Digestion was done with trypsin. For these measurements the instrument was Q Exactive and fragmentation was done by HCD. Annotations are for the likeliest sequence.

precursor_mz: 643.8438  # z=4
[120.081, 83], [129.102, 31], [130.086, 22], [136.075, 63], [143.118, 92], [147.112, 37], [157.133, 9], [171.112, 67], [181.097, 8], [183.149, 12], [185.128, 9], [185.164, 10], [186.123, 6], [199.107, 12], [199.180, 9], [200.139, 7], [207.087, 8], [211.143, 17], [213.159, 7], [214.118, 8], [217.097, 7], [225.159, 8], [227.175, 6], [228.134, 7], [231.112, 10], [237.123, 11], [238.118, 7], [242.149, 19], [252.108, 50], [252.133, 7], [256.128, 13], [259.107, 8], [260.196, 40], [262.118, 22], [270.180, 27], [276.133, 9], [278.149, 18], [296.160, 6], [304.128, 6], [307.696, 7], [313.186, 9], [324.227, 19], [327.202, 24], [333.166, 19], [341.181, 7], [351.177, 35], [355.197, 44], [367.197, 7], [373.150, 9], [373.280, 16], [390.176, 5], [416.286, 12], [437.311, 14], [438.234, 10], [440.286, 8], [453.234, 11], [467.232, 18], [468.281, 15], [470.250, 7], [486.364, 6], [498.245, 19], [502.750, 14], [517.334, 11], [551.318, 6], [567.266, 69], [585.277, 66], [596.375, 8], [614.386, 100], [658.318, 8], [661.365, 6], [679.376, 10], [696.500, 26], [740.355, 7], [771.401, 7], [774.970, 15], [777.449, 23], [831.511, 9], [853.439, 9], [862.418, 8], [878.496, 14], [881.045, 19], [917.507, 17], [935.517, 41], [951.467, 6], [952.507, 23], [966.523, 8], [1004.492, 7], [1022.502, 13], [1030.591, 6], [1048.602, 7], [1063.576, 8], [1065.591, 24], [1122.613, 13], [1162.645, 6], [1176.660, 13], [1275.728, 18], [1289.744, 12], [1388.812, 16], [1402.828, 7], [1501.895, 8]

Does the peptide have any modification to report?
The answer is no.

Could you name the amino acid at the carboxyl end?
Lysine, K.

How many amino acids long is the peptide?
It has 24 residues.

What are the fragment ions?
147.112 -> y1 +K, 260.196 -> y2 +I, 416.286 -> y4 +GV, 517.334 -> y5 +T, 614.386 -> y6 +P, 307.696 -> y6^2, 777.449 -> y7 +Y, 878.496 -> y8 +T, 935.517 -> y9 +G, 1048.602 -> y10 +L, 1162.645 -> y11 +N, 252.108 -> b2 +HN, 351.177 -> b3 +V, 498.245 -> b4 +F, 585.277 -> b5 +S, 951.467 -> b9, 1022.502 -> b10 +A, 129.102 -> y1-H2O, 130.086 -> y1-NH3, 596.375 -> y6-H2O, 917.507 -> y9-H2O, 1030.591 -> y10-H2O, 333.166 -> b3-H2O, 567.266 -> b5-H2O, 862.418 -> b8-H2O, 467.232 -> b9-H2O^2, 1004.492 -> b10-H2O, 502.750 -> b10-H2O^2, 470.250 -> a4, 143.118 -> internal LG-CO, 157.133 -> internal AL-CO, 171.112 -> internal LG, 181.097 -> internal PT-H2O, 185.128 -> internal AL, 185.164 -> internal VI-CO, 186.123 -> internal NV-CO, 199.107 -> internal PT, 200.139 -> internal NL-CO, 213.159 -> internal VI, 214.118 -> internal NV, 228.134 -> internal NL, 238.118 -> internal PTG-H2O, 242.149 -> internal LQ, 256.128 -> internal PTG, 262.118 -> internal FN, 270.180 -> internal GVI, 276.133 -> internal QF, 278.149 -> internal PPT-H2O, 296.160 -> internal PPT, 313.186 -> internal ALQ, 341.181 -> internal PTAA, 355.197 -> internal PTGV, 367.197 -> internal PPTA, 390.176 -> internal QFN, 438.234 -> internal PPTAA, 468.281 -> internal PTGVI, 551.318 -> internal PPTAAL, 120.081 -> immonium F, 136.075 -> immonium Y

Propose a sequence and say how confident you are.
HNVFSPPTAALQFNLGTYPTGVIK
Conf.: 0.99

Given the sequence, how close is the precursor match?
The calculated value is m/z 643.8444, and the resulting error is -1.0 ppm.

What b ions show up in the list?
b2, b3, b4, b5, b9 and b10.